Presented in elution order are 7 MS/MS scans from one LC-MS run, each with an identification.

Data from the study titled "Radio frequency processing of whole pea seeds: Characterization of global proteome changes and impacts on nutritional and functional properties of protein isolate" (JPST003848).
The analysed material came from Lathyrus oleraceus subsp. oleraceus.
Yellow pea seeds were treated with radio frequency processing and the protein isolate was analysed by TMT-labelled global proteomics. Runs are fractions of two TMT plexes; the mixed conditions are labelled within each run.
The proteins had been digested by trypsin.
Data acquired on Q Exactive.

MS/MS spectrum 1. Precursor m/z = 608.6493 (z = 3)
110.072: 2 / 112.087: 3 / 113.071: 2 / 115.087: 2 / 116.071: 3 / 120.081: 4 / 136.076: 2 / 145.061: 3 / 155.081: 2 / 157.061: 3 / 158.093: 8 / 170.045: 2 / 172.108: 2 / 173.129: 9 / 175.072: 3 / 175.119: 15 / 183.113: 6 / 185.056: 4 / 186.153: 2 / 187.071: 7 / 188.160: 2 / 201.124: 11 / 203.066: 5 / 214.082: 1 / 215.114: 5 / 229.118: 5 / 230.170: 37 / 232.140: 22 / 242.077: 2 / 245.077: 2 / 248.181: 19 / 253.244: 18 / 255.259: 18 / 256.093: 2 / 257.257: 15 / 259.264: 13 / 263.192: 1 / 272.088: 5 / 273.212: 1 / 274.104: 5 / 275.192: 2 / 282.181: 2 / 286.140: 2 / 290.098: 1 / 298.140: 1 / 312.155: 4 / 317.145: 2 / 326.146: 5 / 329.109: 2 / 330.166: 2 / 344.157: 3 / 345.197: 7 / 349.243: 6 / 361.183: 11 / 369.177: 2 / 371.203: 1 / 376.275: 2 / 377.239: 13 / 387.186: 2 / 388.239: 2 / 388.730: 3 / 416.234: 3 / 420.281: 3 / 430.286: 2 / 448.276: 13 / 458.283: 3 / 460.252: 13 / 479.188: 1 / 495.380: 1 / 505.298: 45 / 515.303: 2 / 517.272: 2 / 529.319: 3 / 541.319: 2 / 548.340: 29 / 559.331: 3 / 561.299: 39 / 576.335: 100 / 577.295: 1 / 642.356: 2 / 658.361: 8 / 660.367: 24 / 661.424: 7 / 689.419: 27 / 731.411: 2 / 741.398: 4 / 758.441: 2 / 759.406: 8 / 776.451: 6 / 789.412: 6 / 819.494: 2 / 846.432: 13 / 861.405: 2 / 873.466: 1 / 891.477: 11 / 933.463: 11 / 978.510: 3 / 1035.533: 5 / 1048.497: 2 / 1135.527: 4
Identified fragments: y1 +R (175.12) | y2 +G (232.14) | y3 +E (361.18) | y4 +V (460.25) | y5 +T (561.30) | y6 +V (660.37) | y7 +E (789.41) | y8 +G (846.43) | y9 +S (933.46) | y10 +D (1048.50) | y11 +S (1135.53) | b1 +(+229.16)-F (377.24) | b2 +A (448.28) | b3 +G (505.30) | b4 +A (576.34) | b5 +I (689.42) | b6 +S (776.45) | b7 +D (891.48) | b8 +S (978.51) | b9 +G (1035.53) | y1-NH3 (158.09) | y2-NH3 (215.11) | y3-NH3 (344.16) | y6-H2O (642.36) | b6-H2O (758.44) | b7-H2O (873.47) | a1 (349.24) | a2 (420.28) | a4 (548.34) | a5 (661.42) | int SG (145.06) | int IS-CO (173.13) | int SD-CO (175.07) | int IS-H2O (183.11) | int SD-H2O (185.06) | int GE (187.07) | int IS (201.12) | int SD (203.07) | int EV (229.12) | int SGE-H2O (256.09) | int SDS-H2O (272.09) | int SGE (274.10) | int GEV (286.14) | int SDS (290.10) | int EVT-H2O (312.16) | int EVT (330.17) | int AISD (387.19) | imm(R-NH3) (112.09) | imm(F) (120.08) | whole tag (230.17)
Call: (+229.16)-FAGAISDSGEVTVEGR (0.99)
Modified residues: a TMT 6/10/11-plex tag on the N-terminus | Calculated mass: 1822.9264 Da

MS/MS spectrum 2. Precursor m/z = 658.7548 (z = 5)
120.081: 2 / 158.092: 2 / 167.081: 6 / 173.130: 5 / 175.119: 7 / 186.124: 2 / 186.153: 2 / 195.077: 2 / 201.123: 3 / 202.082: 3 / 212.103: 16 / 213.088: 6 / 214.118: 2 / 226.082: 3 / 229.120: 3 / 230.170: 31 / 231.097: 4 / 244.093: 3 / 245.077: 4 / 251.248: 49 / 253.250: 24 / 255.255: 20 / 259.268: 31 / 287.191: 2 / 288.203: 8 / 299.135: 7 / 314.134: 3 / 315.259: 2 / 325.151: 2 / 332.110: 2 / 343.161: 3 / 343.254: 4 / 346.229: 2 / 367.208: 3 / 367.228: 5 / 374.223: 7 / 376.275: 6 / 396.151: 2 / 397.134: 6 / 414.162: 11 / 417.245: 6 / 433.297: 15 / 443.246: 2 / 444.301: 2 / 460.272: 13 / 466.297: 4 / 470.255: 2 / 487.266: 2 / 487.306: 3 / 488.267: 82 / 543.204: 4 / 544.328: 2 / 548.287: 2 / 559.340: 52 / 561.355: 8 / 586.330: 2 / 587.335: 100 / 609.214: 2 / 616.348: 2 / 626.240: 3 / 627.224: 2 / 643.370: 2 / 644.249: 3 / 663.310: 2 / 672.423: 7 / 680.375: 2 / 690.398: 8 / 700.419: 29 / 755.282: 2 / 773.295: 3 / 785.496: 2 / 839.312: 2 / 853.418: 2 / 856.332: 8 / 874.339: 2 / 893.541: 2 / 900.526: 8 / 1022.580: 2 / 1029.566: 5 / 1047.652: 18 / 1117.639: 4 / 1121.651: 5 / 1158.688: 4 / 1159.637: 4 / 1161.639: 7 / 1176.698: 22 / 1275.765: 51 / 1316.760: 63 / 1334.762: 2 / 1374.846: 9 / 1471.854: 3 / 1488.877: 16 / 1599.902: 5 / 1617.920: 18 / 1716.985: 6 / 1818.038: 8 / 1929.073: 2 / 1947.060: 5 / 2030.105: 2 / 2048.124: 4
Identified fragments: y1 +K(+229.16) (376.28) | y2 +G (433.30) | y3 +Q (561.36) | y4 +E (690.40) | y5 +K(+229.16) (1047.65) | y6 +E (1176.70) | y7 +V (1275.77) | y8 +V (1374.85) | y9 +N (1488.88) | y10 +E (1617.92) | y11 +V (1716.99) | y12 +T (1818.04) | y14 +TE (2048.12) | b1 +(+229.16)-G (287.19) | b2 +S (374.22) | b3 +N (488.27) | b4 +V (587.34) | b5 +I (700.42) | y3-NH3 (544.33) | y6-H2O (1158.69) | y9-NH3 (1471.85) | y10-H2O (1599.90) | y13-H2O (1929.07) | y14-H2O (2030.11) | b3-H2O (470.26) | a2 (346.23) | a3 (460.27) | a4 (559.34) | a5 (672.42) | int TV-CO (173.13) | int NV-CO (186.12) | int TV (201.12) | int SN (202.08) | int PN (212.10) | int ET-H2O (213.09) | int NV (214.12) | int EN-H2O (226.08) | int VE (229.12) | int ET (231.10) | int EN (244.09) | int DE (245.08) | int PNS (299.14) | int VEN-H2O (325.15) | int SDE (332.11) | int VEN (343.16) | int PNSD (414.16) | int EK(+229.16) (487.31) | int PNSDE (543.20) | int EK(+229.16)E (616.35) | int PNSDET (644.25) | whole tag (230.17)
Call: (+229.16)-GSNVIPNSDETETVENVVEK(+229.16)EQGK(+229.16) (0.99)
Modified residues: a TMT 6/10/11-plex tag on the N-terminus, a TMT 6/10/11-plex tag on K20 and a TMT 6/10/11-plex tag on K24 | Calculated mass: 3288.7294 Da

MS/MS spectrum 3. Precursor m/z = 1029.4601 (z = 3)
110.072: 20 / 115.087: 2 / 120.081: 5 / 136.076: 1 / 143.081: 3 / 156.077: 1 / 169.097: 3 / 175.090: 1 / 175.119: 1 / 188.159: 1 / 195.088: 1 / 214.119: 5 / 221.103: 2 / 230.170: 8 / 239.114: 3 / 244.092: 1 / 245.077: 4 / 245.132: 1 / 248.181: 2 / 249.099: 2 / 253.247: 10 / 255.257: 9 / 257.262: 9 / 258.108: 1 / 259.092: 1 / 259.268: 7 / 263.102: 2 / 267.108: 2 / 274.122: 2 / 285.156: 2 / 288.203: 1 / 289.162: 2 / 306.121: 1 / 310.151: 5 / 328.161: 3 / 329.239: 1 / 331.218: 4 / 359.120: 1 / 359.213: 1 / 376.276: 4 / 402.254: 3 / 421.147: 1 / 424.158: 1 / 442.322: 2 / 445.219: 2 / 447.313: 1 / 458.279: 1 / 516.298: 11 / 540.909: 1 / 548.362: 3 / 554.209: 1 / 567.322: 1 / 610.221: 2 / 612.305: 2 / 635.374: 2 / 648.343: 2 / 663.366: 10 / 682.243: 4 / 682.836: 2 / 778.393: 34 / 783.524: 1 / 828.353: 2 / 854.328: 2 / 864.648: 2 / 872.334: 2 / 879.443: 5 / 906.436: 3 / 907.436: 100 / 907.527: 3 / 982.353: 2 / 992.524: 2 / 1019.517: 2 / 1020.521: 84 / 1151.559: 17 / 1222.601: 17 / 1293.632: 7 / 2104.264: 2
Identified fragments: y3 +HTA (328.16) | y8 (872.33) | b1 +(+229.16)-T (331.22) | b2 +A (402.25) | b3 +N (516.30) | b4 +F (663.37) | b5 +D (778.39) | b6 +E (907.44) | b7 +L (1020.52) | b8 +M (1151.56) | b9 +A (1222.60) | b10 +A (1293.63) | y3-H2O (310.15) | y8-H2O (854.33) | a4 (635.37) | a6 (879.44) | a7 (992.52) | int AA-CO (115.09) | int AA (143.08) | int HG (195.09) | int AAA (214.12) | int HT-H2O (221.10) | int HT (239.11) | int EN (244.09) | int DE (245.08) | int LM (245.13) | int EH-H2O (249.10) | int EE (259.09) | int FD (263.10) | int EH (267.11) | int MAA (274.12) | int AAAA (285.16) | int DNE (359.12) | int HGDN (424.16) | imm(H) (110.07) | imm(F) (120.08) | whole tag (230.17)
Call: (+229.16)-TANFDELMAAAAAAAENGEHGDNEEHTA (0.90)
Modified residues: a TMT 6/10/11-plex tag on the N-terminus | Calculated mass: 3085.3522 Da

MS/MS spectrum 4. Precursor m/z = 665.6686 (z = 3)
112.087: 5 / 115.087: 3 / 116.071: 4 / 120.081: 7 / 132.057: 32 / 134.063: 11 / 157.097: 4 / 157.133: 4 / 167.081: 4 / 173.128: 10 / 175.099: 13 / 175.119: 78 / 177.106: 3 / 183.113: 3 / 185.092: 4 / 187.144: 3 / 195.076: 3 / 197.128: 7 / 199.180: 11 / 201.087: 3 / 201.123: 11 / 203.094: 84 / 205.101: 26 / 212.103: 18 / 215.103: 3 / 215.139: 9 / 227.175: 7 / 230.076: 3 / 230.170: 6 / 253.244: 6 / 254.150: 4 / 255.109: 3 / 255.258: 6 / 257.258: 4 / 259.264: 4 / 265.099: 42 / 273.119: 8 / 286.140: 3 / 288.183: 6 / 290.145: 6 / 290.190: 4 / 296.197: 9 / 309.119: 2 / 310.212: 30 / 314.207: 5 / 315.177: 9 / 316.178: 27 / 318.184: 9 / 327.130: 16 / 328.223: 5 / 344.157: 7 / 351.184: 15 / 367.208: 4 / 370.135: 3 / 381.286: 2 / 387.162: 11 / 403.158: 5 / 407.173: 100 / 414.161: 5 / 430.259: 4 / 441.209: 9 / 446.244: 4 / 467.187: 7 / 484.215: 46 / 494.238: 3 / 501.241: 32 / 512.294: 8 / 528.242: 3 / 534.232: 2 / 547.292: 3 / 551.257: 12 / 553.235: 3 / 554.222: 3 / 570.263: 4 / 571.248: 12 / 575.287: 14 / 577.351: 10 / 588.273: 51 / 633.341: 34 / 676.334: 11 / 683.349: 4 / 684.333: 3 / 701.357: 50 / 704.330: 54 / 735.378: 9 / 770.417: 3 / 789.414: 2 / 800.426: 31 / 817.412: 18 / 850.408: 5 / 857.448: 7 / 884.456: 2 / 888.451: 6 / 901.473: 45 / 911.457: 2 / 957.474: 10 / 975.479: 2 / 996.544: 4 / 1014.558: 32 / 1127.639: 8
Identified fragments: y1 +R (175.12) | y2 +D (290.15) | y4 +GF (494.24) | y5 +G (551.26) | y7 +AL (735.38) | y8 +D (850.41) | b2 +(+229.16)-SE (446.24) | b3 +E (575.29) | b4 +E (704.33) | b5 +L (817.41) | b6 +A (888.45) | b7 +S (975.48) | y2-NH3 (273.12) | y5-NH3 (534.23) | b7-H2O (957.47) | a3 (547.29) | a4 (676.33) | a5 (789.41) | imm(R-NH3) (112.09) | imm(F) (120.08) | whole tag (230.17)
Call: (+229.16)-SEEELASAVDALGGFDR (0.99)
Modified residues: a TMT 6/10/11-plex tag on the N-terminus | Calculated mass: 1993.9796 Da

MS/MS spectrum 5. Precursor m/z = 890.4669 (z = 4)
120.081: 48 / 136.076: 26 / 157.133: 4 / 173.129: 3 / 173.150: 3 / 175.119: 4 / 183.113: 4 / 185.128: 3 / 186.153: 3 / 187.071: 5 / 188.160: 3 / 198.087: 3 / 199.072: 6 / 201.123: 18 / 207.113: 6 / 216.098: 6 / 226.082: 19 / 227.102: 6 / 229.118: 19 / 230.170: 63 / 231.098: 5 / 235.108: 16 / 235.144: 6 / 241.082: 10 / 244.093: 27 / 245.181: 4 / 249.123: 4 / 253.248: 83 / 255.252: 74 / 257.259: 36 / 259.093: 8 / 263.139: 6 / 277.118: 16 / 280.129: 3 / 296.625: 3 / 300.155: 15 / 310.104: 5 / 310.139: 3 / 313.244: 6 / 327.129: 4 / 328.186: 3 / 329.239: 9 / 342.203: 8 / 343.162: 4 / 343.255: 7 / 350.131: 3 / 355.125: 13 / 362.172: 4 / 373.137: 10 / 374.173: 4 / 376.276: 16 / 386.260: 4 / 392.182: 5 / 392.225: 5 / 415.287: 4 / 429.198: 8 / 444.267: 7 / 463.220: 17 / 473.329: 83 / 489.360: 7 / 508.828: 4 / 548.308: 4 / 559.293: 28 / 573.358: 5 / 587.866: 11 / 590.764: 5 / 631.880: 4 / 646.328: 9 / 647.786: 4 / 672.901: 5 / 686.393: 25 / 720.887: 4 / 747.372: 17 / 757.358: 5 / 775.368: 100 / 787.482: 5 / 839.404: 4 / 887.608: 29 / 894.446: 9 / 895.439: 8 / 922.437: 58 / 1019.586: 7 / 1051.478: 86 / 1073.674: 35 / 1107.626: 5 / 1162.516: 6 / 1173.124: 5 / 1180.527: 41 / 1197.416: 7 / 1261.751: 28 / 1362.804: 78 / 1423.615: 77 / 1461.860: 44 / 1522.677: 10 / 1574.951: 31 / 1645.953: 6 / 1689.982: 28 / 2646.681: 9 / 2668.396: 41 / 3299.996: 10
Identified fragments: y1 +K(+229.16) (376.28) | y2 +P (473.33) | y4 +GK(+229.16) (887.61) | y5++ +E (508.83) | y6 +G (1073.67) | y7++ +T (587.87) | y8 +S (1261.75) | y9 +T (1362.80) | y10 +V (1461.86) | y11 +I (1574.95) | y12 +D (1689.98) | b1 +(+229.16)-V (329.24) | b2 +D (444.27) | b3 +D (559.29) | b4 +S (646.33) | b5 +E (775.37) | b6 +F (922.44) | b7 +E (1051.48) | b8 +E (1180.53) | b10 +NE (1423.62) | b11 +V (1522.68) | y9-H2O++ (672.90) | b5-H2O (757.36) | b8-H2O (1162.52) | a5 (747.37) | a6 (894.45) | int AI-CO (157.13) | int VT-CO (173.13) | int VT-H2O (183.11) | int AI (185.13) | int GE (187.07) | int VT (201.12) | int YA-CO (207.11) | int EN-CO (216.10) | int EN-H2O (226.08) | int EV (229.12) | int EE-CO (231.10) | int YA (235.11) | int VY-CO (235.14) | int EE-H2O (241.08) | int EN (244.09) | int EF-CO (249.12) | int EE (259.09) | int VY (263.14) | int EF (277.12) | int AID (300.16) | int DIV (328.19) | int IDI (342.20) | int NEV (343.16) | int EEN-H2O (355.13) | int EEN (373.14) | int EVY-H2O (374.17) | int EVY (392.18) | int GK(+229.16) (415.29) | int EVYA (463.22) | imm(F) (120.08) | imm(Y) (136.08) | whole tag (230.17)
Call: (+229.16)-VDDSEFEENEVYAIDIVTSTGEGK(+229.16)PK(+229.16) (0.99)
Modified residues: a TMT 6/10/11-plex tag on the N-terminus, a TMT 6/10/11-plex tag on K24 and a TMT 6/10/11-plex tag on K26 | Calculated mass: 3557.8233 Da

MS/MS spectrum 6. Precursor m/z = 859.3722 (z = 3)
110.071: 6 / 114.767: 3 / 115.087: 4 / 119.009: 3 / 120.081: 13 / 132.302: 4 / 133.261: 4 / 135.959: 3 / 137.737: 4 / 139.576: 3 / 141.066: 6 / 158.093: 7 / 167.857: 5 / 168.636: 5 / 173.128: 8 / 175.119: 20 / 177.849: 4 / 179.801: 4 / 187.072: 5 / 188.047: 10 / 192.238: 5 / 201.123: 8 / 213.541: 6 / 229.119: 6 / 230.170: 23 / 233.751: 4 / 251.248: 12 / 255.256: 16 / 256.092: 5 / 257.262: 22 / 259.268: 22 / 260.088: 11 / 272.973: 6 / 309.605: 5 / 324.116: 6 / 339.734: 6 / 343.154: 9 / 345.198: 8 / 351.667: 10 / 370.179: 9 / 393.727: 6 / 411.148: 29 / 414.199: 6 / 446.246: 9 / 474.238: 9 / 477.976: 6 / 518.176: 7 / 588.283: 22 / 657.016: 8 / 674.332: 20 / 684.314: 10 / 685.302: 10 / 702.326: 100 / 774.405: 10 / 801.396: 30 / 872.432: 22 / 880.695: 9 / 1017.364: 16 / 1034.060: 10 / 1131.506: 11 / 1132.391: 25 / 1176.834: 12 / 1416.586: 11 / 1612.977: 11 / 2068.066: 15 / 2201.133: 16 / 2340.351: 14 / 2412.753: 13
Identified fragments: y1 +R (175.12) | y2 +C[+45.9877] (324.12) | y3 +S (411.15) | y9 (1017.36) | y10 +D (1132.39) | b1 +[+229.1629]-D (345.20) | b2 +E (474.24) | b3 +N (588.28) | b4 +N (702.33) | b5 +V (801.40) | b6 +A (872.43) | b9 +SGD (1131.51) | y1-NH3 (158.09) | b4-H2O (684.31) | b4-NH3 (685.30) | a2 (446.25) | a4 (674.33) | int SI-CO (173.13) | int AD (187.07) | int SI (201.12) | int LD (229.12) | int SGD (260.09) | whole tag (230.17)
Call: [+229.1629]-DENNVASGDSILDC[+45.9877]ASIADSC[+45.9877]R (0.90)

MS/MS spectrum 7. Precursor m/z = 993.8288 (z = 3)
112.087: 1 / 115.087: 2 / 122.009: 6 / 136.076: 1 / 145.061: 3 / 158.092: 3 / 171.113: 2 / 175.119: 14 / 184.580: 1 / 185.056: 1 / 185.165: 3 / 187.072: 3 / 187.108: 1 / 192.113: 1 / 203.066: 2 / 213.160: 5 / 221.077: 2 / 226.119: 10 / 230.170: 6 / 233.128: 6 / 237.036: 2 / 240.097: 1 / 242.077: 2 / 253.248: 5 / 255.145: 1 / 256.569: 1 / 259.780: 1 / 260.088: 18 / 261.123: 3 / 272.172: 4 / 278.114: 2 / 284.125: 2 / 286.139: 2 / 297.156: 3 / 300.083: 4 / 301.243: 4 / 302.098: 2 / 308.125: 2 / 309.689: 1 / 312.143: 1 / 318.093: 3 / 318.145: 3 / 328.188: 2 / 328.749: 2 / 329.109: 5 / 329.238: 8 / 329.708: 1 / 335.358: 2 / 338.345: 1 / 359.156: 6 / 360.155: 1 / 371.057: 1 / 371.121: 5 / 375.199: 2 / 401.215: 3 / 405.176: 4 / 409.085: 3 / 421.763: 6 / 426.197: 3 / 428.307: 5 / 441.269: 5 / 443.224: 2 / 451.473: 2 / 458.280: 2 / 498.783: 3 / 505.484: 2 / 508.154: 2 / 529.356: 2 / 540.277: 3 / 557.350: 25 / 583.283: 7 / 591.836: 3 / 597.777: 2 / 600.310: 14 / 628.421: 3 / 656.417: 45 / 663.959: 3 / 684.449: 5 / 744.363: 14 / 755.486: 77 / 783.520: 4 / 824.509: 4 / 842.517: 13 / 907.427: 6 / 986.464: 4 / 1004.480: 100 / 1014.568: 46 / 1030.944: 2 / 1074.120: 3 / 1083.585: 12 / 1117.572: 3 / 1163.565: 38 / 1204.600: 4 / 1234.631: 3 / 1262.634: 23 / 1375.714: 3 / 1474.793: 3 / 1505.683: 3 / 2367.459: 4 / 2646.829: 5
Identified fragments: y1 +R (175.12) | y3 +AE (375.20) | y5 +PQ (600.31) | y7 +GS (744.36) | y8 +Y (907.43) | y9 +P (1004.48) | y10 +I (1117.57) | y11 +S (1204.60) | y14 +ADD (1505.68) | b1 +[+229.1629]-V (329.24) | b2 +V (428.31) | b3 +E (557.35) | b4 +V (656.42) | b5 +V (755.49) | b6 +S (842.52) | b8 +GD (1014.57) | b9 +C[+45.9877] (1163.57) | b10 +V (1262.63) | b11 +I (1375.71) | b12 +V (1474.79) | y1-NH3 (158.09) | y5-NH3 (583.28) | y9-H2O (986.46) | b6-H2O (824.51) | a1 (301.24) | a3 (529.36) | a4 (628.42) | a10 (1234.63) | int SG (145.06) | int VA (171.11) | int DS-H2O (185.06) | int VI-CO (185.17) | int AD (187.07) | int VS (187.11) | int DS (203.07) | int VI (213.16) | int PQ (226.12) | int PY-CO (233.13) | int SGD-H2O (242.08) | int SGD (260.09) | int PY (261.12) | int VAD (286.14) | int PQA (297.16) | int DDS-H2O (300.08) | int ADD (302.10) | int YGS (308.13) | int DDS (318.09) | int PYG (318.15) | int VEV (328.19) | int VSGD (359.16) | int PYGS (405.18) | int SGDC[+45.9877] (409.09) | int PQAE (426.20) | imm(R-NH3) (112.09) | imm(Y) (136.08) | whole tag (230.17)
Call: [+229.1629]-VVEVVSGDC[+45.9877]VIVADDSIPYGSPQAER (0.90)